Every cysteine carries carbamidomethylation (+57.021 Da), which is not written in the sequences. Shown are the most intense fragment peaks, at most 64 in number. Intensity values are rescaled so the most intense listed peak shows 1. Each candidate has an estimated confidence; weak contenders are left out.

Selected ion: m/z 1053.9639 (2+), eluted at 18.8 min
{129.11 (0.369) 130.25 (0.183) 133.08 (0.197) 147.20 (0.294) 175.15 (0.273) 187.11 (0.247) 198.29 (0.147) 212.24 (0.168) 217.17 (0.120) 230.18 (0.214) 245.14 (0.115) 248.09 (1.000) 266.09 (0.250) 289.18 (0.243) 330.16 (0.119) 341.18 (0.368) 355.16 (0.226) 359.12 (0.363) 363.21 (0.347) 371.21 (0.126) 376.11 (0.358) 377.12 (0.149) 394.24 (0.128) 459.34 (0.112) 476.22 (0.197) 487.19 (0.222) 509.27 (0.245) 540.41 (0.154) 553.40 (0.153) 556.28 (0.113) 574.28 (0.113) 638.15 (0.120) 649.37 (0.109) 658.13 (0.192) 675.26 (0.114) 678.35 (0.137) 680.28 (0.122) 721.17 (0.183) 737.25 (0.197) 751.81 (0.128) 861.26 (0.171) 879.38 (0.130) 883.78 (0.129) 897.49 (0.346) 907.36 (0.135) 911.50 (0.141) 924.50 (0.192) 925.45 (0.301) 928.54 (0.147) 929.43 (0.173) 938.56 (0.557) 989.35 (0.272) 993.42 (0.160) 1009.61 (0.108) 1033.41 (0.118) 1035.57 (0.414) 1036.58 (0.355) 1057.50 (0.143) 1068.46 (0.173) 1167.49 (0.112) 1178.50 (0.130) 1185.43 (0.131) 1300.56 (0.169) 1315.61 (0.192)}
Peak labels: y1+ 147.20; y2+ 248.09; y3+ 363.21; y4+ 476.22; y6+ 678.35; y10+ 1178.50; y11+ 1315.61; y17++ 989.35; b2+ 217.17; b8+ 929.43; b9+ 1057.50; b10+ 1185.43; b11+ 1300.56; y1-H2O+ 129.11; y2-H2O+ 230.18; y9-NH3+ 1033.41; b3-H2O+ 359.12; b4-H2O+ 487.19; b5-H2O+ 574.28; b6-H2O+ 675.26; b8-H2O+ 911.50; b10-H2O+ 1167.49
First choice: ESCQSTVHQQDETTIDTK (confidence 0.99)
Mods: only the fixed ones; Molecular formula: C83H135N25O37S; Error: -1.8 ppm; Cleavages seen: 12 of 17; Organism: Homo sapiens; Measured neutral mass: 2105.913 Da; Residues the ladder does not order: C3-V7

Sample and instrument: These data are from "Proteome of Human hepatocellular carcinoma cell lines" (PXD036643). Species sampled: Homo sapiens. Sample conditions: run type: fraction series; strain: HCCLM3; material: cultured cells; health: hepatocellular carcinoma; medium: DMEM with 10% fetal bovine serum; extract: whole-cell lysate tryptic peptides, high-pH reversed-phase fractionated; fraction: 1. The protease used was trypsin. Data were collected with HCD fragmentation on Q Exactive HF. Expect fragment mass errors of up to 0.5 m/z.